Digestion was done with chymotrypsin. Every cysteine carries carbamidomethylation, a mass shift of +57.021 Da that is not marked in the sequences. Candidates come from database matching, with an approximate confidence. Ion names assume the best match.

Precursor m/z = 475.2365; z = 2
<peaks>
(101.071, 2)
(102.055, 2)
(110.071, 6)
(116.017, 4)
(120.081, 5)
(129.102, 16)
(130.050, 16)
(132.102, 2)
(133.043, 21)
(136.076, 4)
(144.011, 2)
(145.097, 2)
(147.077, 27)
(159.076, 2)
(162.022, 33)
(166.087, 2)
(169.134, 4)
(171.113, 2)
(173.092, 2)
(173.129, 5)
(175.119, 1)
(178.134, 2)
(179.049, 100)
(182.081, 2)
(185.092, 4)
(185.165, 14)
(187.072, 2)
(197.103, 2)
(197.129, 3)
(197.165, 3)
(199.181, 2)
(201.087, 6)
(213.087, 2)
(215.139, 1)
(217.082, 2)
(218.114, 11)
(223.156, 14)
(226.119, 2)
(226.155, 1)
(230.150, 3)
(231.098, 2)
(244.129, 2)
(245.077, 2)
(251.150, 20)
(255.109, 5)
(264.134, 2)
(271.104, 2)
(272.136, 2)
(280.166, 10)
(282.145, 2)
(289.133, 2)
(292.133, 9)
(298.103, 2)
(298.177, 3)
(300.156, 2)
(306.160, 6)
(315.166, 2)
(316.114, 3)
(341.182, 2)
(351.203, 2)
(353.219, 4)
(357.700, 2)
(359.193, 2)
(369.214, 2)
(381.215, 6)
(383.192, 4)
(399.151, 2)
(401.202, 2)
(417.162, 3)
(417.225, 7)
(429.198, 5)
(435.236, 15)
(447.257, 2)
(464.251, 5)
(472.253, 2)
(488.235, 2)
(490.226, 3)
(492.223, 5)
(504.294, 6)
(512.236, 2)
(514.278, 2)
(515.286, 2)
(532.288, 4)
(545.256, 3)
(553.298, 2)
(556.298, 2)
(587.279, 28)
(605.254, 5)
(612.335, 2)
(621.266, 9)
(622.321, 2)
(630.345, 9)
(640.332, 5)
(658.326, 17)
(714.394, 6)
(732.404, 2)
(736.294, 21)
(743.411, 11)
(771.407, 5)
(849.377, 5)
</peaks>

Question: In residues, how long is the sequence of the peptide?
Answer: The peptide has 8 residues.

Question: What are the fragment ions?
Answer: y1 179.049, C(cam) immonium 133.043, y2 292.133, b6-H2O 640.332, b5 545.256, b2 230.150, b4 488.235, b3-H2O 341.182, b3 359.193, E immonium 102.055

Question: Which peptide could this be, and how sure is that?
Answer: KTEEGLIC
Conf.: near certain, 99%

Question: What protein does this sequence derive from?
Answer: Vitellogenin-6 (vit-6, P18948), residues 1410 to 1417.